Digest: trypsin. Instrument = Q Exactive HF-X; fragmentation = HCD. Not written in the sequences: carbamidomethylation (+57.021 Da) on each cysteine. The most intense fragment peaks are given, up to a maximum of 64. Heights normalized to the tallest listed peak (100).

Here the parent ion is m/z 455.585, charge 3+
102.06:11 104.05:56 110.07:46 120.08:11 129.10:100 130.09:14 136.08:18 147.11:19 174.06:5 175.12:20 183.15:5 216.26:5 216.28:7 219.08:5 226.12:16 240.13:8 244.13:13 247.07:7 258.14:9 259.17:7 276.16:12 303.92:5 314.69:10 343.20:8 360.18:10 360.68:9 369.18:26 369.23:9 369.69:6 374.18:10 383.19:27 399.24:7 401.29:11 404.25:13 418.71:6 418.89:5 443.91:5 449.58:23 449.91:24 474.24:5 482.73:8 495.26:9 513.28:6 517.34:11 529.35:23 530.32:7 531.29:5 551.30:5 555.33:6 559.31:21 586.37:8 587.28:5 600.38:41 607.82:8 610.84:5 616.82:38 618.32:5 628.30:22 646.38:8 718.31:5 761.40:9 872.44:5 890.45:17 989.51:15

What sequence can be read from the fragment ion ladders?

Converting the precursor at m/z 455.585 (3+) to neutral mass gives 1363.733 Da.

The y ladder begins at 19.018 (water plus a proton) and is read from the C-terminus:
y1 175.12: +156.10 = R
y3 401.29: +226.17 = perhaps L/I + L/I
y4 529.35: +128.06 = Q
y5 600.38: +71.03 = A
Going from the last y ion to the whole peptide (MH+): 764.36 = a gap, left open

With a proton (1.007) as the starting point, the b ladder from the N-terminus reads:
b? 399.24: +398.23 = a gap, left open
b? 513.28: +114.04 = N
b? 628.30: +115.02 = perhaps D

b 628.30 plus y 600.38 differs from the neutral mass plus two protons by 137.07 = H

These singly charged ions give only part of the sequence: <398.23>N<115.02>HAQ<226.17>R.

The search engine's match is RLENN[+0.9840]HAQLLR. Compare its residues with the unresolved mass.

Gap 398.23 -> RLE (398.228)
Gap 115.02 -> N[+0.9840] (115.027)
Gap 226.17 -> LL (226.168)
Whole peptide: calculated 1363.732 Da, measured 1363.733.

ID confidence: 0.90
Could also be: RLEN[+0.9840]NHAQLLR, probability 0.10
Interpreted peaks for the first candidate: 102.06 is immonium E, 110.07 is immonium H, 175.12 is y1, 369.23 is y6^2+, 374.18 is b6-18^2+, 383.19 is b6^2+, 399.24 is b3, 401.29 is y3, 418.71 is b7^2+, 449.58 is parent-18^3+, 449.91 is parent-17^3+, 482.73 is b8^2+, 495.26 is b4-18, 513.28 is b4, 529.35 is y4, 600.38 is y5, 628.30 is b5